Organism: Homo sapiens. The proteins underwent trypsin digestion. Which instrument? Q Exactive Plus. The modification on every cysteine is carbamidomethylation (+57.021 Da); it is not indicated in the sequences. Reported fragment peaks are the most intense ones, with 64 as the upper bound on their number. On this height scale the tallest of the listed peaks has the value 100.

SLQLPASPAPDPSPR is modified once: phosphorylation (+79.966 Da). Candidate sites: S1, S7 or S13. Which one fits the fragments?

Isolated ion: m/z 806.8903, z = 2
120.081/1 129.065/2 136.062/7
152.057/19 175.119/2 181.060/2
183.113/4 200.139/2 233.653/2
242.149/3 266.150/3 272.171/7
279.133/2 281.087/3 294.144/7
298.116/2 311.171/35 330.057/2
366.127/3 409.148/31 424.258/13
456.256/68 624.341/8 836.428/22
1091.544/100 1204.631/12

The site that agrees with b3 at 409.148, y11 at 1091.544 and y12 at 1204.631 is S1 and not S7. Ion(s) b3 at 409.148, y4 at 456.256 and y11 at 1091.544: match for S1, no match for S13. It sits on S1: S[+79.9663]LQLPASPAPDPSPR.

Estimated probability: 99%
Fragment matches: {"175.119": "y1", "272.171": "y2", "456.256": "y4", "836.428": "y8", "1091.544": "y11", "1204.631": "y12", "281.087": "b2", "409.148": "b3", "183.113": "b2-H3PO4", "311.171": "b3-H3PO4", "424.258": "b4-H3PO4", "242.149": "internal LQ", "266.150": "internal PAP"}